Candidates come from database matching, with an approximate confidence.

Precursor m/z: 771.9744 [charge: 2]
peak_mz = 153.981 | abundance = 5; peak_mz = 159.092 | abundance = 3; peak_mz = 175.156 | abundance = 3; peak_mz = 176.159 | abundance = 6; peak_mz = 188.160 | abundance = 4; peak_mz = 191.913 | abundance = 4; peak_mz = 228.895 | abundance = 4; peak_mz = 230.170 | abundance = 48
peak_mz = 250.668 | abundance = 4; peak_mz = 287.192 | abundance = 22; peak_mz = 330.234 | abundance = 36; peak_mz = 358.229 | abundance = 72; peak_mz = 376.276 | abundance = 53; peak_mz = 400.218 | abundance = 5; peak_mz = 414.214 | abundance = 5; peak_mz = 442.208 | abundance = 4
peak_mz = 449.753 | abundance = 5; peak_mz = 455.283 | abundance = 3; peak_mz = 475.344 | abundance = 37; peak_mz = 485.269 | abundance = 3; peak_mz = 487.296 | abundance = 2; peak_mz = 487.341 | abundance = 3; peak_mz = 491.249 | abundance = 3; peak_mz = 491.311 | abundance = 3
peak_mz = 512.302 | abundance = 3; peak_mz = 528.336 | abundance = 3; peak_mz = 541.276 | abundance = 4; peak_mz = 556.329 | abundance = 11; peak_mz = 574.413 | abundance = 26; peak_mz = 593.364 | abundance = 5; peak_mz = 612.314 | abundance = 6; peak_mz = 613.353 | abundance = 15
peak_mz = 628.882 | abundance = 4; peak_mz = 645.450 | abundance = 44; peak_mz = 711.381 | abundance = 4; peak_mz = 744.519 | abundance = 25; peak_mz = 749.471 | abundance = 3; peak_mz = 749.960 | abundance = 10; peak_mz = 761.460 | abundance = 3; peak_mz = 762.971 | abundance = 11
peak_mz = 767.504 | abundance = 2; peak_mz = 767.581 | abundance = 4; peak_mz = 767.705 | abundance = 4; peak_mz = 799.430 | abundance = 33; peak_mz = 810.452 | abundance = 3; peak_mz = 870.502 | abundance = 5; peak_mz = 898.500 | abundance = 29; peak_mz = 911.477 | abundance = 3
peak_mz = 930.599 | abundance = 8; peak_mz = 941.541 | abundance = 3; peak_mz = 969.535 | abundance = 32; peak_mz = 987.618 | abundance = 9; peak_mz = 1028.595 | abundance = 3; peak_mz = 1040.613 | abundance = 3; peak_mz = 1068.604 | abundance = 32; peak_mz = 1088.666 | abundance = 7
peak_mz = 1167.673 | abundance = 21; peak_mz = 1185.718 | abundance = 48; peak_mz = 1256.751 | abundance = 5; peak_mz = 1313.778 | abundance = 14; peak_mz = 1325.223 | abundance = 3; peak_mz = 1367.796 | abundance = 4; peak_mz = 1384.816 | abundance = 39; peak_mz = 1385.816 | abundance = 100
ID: [TMT6plex]-GAPTGWVAVVK[TMT6plex] (99%)
Formula: C67[13C]8H121N15[15N]2O17
Precursor mass error: +0.5 ppm
Matched intensity: 72%
From protein: Large ribosomal subunit protein uL16 (rplP, A0A0D6U8P4)
Protein positions: 88-98
Stretches of unproven order: none
Peaks accounted for:
Imm-W: 159.092
cleaved tag: 230.170
b(1): 287.192
a(2): 330.234
b(2): 358.229
y(1): 376.276
internal GWVA: 414.214
internal PTGW: 442.208
b(3): 455.283
y(2): 475.344
a(4): 528.336
internal PTGWV: 541.276
b(4): 556.329
y(3): 574.413
y(9)^2+: 593.364
internal PTGWVA: 612.314
b(5): 613.353
y(10)^2+: 628.882
y(4): 645.450
y(5): 744.519
p-H2O^2+: 762.971
b(6): 799.430
a(7): 870.502
b(7): 898.500
y(6): 930.599
a(8): 941.541
b(8): 969.535
y(7): 987.618
a(9): 1040.613
b(9): 1068.604
y(8): 1088.666
b(10): 1167.673
y(9): 1185.718
y(10): 1256.751

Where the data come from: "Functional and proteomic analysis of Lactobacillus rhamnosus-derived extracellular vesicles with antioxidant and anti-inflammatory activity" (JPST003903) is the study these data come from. Biological source: Lacticaseibacillus rhamnosus. Vesicles lysed in 8 M urea, reduced with DTT, alkylated with iodoacetamide, trypsin digested, C18 desalted, TMT 6-plex labelled and pooled; nano-LC on PepMap C18 50 cm, 180 min gradient, Orbitrap Exploris 480. Conditions of this sample: strain: BS-Pro-8 (KCTC 15876BP); material: bacterial vesicles (extracellular vesicles and cell-derived vesicles, pooled); method: TMT 6-plex, nano-LC C18, Orbitrap Exploris 480; tmt channels: extracellular vesicles and cell-derived vesicles. enzyme=trypsin. Fragmentation technique: HCD.